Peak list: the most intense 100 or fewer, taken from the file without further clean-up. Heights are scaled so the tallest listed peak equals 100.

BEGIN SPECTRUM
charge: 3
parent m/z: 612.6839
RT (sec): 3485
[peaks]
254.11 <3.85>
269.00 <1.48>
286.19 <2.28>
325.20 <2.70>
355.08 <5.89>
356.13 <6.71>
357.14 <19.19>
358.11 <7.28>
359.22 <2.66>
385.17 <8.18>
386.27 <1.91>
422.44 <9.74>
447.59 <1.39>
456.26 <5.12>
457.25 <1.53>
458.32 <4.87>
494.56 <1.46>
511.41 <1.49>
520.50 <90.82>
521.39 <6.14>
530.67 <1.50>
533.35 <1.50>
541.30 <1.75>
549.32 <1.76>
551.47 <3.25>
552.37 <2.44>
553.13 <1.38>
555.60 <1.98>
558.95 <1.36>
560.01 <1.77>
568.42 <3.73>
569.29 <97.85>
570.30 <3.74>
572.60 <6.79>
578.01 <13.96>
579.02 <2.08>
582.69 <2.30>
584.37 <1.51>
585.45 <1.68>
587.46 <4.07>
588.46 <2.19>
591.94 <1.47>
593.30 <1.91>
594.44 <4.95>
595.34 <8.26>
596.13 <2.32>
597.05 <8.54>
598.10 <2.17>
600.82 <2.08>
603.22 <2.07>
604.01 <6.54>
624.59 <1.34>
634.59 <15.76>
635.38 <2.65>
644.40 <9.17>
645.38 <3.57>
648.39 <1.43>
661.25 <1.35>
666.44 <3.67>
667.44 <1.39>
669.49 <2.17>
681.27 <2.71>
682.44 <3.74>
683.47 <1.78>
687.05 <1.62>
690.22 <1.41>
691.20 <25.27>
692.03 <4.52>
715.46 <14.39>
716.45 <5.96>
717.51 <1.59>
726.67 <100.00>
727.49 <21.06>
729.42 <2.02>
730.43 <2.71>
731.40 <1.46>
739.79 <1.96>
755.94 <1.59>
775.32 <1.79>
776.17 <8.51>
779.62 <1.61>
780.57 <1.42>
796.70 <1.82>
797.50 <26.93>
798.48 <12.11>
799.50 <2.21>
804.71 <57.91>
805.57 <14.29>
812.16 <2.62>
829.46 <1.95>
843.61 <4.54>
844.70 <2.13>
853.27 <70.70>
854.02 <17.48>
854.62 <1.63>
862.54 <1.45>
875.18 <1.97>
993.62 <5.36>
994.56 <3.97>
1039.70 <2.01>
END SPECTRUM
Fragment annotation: y14++ at 726.67; b6 at 569.29; y10++ at 520.50; y17++ at 853.27; y16++ at 804.71; b8 at 797.50; y13++ at 691.20; a4 at 357.14; y12++ at 634.59; y7 at 715.46; y11++ at 578.01; b8 iso1 at 798.48; y8++ at 422.44; y6 at 644.40; b12++ at 597.05; y15++ at 776.17; b4 at 385.17; y7 iso1 at 716.45; b10 at 993.62; b5 at 456.26; y4 at 458.32; y8 at 843.61; y5 at 587.46; b10 iso1 at 994.56; b7 at 682.44; y6 iso1 at 645.38; b3 at 286.19; y8 iso1 at 844.70; y10 at 1039.70; b4 iso1 at 386.27; b7 iso1 at 683.47; b5 iso1 at 457.25
Peptide call: MPGVAILDPVKAGEVAIR [secure, 99%]
Mods: none | Molecular formula: C82H142N22O23S | Calculated monoisotopic mass: 1835.0339 Da | Residues whose order the peaks leave open: P9-V10, V15-R18

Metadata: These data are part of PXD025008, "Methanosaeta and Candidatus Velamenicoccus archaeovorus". Proteolysis: trypsin. Mass spectrometer: LTQ Orbitrap Velos. Fragmentation method: CID. The fragment scans are low resolution (about ±0.5 m/z).